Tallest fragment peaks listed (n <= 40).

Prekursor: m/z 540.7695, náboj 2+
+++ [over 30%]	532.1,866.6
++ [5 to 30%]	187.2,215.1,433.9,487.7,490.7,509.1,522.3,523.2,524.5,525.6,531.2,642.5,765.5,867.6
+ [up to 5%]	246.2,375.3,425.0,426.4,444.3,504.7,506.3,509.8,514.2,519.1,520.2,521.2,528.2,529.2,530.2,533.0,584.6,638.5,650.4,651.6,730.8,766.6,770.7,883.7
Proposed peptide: TLTDQFEAR
Probability: 0.99
Modifications: none
Molecular formula: C46H73N13O17
Calculated monoisotopic mass: 1079.5247 Da
Mass error: -0.3 ppm
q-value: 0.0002
Neutral mass: 1079.524 Da
Ion assignments: 246.2 (y2 +AR); 375.3 (y3 +E); 522.3 (y4 +F); 650.4 (y5 +Q); 765.5 (y6 +D); 866.6 (y7 +T); 433.9 (y7++); 215.1 (b2 +TL); 187.2 (a2); 532.1 (prec-H2O++); 766.6 (y6 isotope); 867.6 (y7 isotope)

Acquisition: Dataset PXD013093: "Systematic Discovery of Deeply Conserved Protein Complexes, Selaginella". Organism: Selaginella moellendorffii. Conditions of this sample: run type: fraction series; material: green tissue; extract: native protein extract, size exclusion chromatography; fraction: SEC fraction 04. The protein sample was treated with trypsin for digestion. Mass spectrometer used: Orbitrap Fusion Lumos. Fragment m/z values are accurate only to about 0.5.